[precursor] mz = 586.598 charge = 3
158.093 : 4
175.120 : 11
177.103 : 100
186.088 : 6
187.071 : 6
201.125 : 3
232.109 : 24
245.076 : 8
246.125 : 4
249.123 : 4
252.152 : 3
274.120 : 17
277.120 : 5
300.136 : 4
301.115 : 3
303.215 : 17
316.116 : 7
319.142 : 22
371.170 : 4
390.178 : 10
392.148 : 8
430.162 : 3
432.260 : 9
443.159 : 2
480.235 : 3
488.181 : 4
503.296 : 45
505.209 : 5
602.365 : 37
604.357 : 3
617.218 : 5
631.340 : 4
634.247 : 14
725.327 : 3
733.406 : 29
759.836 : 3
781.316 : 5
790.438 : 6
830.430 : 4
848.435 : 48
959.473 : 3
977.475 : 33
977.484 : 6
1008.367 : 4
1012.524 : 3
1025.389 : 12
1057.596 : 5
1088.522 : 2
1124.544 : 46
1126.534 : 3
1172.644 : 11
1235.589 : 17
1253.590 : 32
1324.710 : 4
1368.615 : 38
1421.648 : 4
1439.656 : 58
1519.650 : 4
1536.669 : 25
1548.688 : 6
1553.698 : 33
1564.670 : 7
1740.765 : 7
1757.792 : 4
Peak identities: 175.12 = y(1) | 303.22 = y(2) | 432.26 = y(3) | 503.30 = y(4) | 252.15 = y(4) 2+ | 602.37 = y(5) | 733.41 = y(6) | 848.44 = y(7) | 977.48 = y(8) | 1124.54 = y(9) | 1253.59 = y(10) | 1368.62 = y(11) | 1439.66 = y(12) | 1553.70 = y(13) | 319.14 = b(2) | 390.18 = b(3) | 505.21 = b(4) | 634.25 = b(5) | 781.32 = b(6) | 1025.39 = b(8) | 158.09 = y(1)-NH3 | 830.43 = y(7)-H2O | 959.47 = y(8)-H2O | 480.24 = y(8)-H2O 2+ | 1235.59 = y(10)-H2O | 1421.65 = y(12)-H2O | 1536.67 = y(13)-NH3 | 488.18 = b(4)-NH3 | 617.22 = b(5)-NH3 | 1008.37 = b(8)-NH3 | 177.10 = a(1) | 1757.79 = parent | 186.09 = int NA | 187.07 = int AD | 245.08 = int DE | 249.12 = int EF-CO | 277.12 = int EF | 301.12 = int NAD | 316.12 = int ADE | 392.15 = int DEF | 430.16 = int NADE
Peptide candidates:
  (cam)-FNADEFEDMVAEKR - 85%
Modifications: carbamidomethylation on the N-terminus | Formula: C75H112N20O27S | Monoisotopic mass: 1756.7726 Da | Share of listed intensity explained: 84% | Bonds covered: 13 of 13 | Neutral mass: 1756.772 Da | Order not shown by the fragments: none

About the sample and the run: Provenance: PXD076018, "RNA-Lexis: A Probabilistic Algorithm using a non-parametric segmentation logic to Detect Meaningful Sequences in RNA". Biological source: Homo sapiens. Proteins were cut into peptides with trypsin. MS used: Orbitrap Exploris 480. Multiply charged fragments may be listed at their singly charged m/z, since the data were charge-deconvoluted.